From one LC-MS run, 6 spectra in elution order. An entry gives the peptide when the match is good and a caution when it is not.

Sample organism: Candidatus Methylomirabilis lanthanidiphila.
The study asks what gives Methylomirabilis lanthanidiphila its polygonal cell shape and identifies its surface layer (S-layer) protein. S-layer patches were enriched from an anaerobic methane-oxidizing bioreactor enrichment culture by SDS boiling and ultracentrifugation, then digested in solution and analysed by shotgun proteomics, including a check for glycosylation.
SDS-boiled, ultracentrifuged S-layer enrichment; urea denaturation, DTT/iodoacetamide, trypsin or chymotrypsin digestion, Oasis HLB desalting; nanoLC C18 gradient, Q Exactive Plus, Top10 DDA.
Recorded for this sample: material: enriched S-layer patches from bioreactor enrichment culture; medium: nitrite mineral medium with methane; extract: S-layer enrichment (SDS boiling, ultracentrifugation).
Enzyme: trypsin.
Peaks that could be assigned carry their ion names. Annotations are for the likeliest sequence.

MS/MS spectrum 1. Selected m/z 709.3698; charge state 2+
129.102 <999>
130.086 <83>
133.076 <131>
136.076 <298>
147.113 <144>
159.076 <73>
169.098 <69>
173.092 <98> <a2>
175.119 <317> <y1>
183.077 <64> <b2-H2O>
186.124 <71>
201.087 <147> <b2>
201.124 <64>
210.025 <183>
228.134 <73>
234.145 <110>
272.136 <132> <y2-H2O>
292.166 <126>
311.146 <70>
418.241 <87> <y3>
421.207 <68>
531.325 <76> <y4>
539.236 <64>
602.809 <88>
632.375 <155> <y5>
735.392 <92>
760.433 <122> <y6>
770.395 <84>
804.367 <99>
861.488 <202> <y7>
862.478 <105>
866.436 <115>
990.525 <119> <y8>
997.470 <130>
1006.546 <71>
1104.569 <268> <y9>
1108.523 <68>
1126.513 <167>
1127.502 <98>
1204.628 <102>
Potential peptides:
1) EALNETQTIKS[Formyl]R, possible, 45%
2) EALNETQTIK[Formyl]SR, possible, 40%
Protein's organism: Candidatus Methylomirabilis

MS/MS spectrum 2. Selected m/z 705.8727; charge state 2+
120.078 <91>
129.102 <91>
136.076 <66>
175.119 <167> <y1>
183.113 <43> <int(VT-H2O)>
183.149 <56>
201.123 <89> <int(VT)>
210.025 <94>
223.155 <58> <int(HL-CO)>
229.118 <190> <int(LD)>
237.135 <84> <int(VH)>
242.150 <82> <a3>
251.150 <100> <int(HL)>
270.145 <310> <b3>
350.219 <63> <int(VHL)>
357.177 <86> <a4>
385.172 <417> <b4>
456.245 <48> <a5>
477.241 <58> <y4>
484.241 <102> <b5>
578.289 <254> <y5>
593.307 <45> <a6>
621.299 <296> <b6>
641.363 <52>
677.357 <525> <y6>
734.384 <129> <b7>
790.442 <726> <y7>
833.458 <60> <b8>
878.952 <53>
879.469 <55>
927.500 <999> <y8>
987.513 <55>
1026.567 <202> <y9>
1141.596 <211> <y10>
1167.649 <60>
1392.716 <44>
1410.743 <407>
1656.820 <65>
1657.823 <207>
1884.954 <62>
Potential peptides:
1) [Formyl]-GALDVHLVTNSTR, probable, 85%
PTMs: formylation on the N-terminus; Explained intensity: 79%; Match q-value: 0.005; Protein's organism: Candidatus Methylomirabilis; Order not fixed by the main ion series: G1-L3, N10-T12

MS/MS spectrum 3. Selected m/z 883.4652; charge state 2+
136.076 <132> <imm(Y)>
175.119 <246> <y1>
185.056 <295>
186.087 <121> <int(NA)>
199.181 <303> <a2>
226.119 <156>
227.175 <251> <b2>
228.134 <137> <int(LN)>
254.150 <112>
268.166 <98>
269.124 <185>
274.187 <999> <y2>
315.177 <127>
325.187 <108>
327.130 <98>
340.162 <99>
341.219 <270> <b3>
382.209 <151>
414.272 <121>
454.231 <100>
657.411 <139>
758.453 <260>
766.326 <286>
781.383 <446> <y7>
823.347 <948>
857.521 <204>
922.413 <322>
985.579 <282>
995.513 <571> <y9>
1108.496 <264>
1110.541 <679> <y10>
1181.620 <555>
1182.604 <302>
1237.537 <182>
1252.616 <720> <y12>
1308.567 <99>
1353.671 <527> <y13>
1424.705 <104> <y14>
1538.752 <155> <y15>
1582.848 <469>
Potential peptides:
1) LLNATAADLTGTYADVR via the M+1 peak, confident, 99%
PTMs: none; Explained intensity: 49%; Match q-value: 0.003; Protein's organism: Candidatus Methylomirabilis; Order not fixed by the main ion series: L9-T10, G11-D15

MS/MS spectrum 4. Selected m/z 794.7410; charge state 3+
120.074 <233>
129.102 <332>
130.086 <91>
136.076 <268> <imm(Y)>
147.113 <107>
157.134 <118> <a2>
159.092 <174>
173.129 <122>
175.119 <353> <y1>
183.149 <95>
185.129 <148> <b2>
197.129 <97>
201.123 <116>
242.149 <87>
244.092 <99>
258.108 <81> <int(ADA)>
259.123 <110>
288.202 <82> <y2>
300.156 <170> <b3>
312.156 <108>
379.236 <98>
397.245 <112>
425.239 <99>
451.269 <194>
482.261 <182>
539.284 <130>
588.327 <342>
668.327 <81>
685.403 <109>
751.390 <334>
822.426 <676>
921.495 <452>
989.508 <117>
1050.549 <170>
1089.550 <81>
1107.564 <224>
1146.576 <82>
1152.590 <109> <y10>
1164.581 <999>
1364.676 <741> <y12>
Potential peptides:
1) IADAFIQMKPN[Deamidated]SDYEVISALR, possible, 55%

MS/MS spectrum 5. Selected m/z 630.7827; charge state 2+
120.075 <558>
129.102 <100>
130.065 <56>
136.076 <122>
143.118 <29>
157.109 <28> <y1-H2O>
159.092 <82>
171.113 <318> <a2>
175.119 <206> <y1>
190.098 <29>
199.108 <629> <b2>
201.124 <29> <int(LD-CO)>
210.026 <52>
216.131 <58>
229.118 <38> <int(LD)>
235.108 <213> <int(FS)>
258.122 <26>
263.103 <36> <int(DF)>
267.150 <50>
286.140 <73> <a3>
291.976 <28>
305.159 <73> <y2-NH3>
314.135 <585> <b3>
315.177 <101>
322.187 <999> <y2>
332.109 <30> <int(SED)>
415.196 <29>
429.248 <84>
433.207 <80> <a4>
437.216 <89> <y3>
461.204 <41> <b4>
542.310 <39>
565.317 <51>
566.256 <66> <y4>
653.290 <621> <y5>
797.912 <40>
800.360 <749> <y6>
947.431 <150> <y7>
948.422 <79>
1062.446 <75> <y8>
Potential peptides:
1) [Formyl]-GLDFFSEDFR, probable, 85%
PTMs: formylation on the N-terminus; Explained intensity: 76%; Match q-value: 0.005; Protein's organism: Candidatus Methylomirabilis; Order not fixed by the main ion series: G1-L2

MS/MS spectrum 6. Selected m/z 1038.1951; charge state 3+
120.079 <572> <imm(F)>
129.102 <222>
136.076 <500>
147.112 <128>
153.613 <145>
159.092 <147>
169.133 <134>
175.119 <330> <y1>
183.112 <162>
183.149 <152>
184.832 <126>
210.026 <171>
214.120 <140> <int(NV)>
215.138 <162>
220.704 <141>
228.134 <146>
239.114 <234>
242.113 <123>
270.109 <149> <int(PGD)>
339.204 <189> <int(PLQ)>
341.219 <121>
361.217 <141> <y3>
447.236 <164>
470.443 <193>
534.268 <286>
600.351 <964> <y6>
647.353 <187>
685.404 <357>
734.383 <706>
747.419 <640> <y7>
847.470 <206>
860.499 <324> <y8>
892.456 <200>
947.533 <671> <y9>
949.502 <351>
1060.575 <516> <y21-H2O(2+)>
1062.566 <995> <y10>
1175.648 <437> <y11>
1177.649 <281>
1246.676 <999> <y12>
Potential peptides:
1) DGGVSATTTANPGDPLQANVAIDSLFPAASVR, probable, 90%
PTMs: none; Explained intensity: 55%; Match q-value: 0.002; Protein's organism: Candidatus Methylomirabilis; Cleavage: one end was not made by the enzyme; Order not fixed by the main ion series: D1-V20, P27-A29, S30-V31